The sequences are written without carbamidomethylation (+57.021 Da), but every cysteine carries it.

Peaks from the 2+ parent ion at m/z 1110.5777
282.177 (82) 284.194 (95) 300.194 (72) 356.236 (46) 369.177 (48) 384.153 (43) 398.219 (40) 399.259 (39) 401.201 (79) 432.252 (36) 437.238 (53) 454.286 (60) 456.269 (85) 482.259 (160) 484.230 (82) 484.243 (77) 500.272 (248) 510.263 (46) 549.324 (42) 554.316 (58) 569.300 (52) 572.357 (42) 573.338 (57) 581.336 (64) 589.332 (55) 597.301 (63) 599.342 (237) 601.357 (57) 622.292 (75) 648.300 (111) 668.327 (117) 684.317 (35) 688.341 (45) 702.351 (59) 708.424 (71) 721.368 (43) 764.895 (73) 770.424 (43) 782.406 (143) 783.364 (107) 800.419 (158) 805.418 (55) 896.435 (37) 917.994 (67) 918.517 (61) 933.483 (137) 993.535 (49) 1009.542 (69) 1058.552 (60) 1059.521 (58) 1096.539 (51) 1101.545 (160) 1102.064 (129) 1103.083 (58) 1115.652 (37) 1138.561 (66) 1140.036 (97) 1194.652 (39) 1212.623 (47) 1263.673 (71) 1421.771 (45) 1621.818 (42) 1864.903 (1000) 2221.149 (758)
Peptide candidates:
#1 EAVSLVSNPNTVIIDASTAYR [90%]
Modifications: none
Elemental formula: C96H158N26O34
Matched intensity: 29%
Measured neutral mass: 2219.141 Da
Order not fixed by the main ion series: E1-L5, S7-N8, P9-V12, T18-R21
Matched peaks: 510.263 y4+; 597.301 y5+; 668.327 y6+; 783.364 y7+; 896.435 y8+; 1009.542 y9+; 1621.818 y15+; 500.272 b5+; 599.342 b6+; 800.419 b8+; 702.351 y13-NH3++; 369.177 b4-H2O+; 482.259 b5-H2O+; 581.336 b6-H2O+; 782.406 b8-H2O+; 1102.064 p-NH3++; 300.194 int. VSL; 399.259 int. VSLV

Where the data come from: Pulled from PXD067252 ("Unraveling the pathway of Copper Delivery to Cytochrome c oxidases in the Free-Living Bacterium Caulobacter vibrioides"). The sample under study is from Caulobacter vibrioides NA1000. Conditions of this sample: strain: NA1000; material: whole cells. The proteins underwent trypsin digestion. Instrument | timsTOF Pro.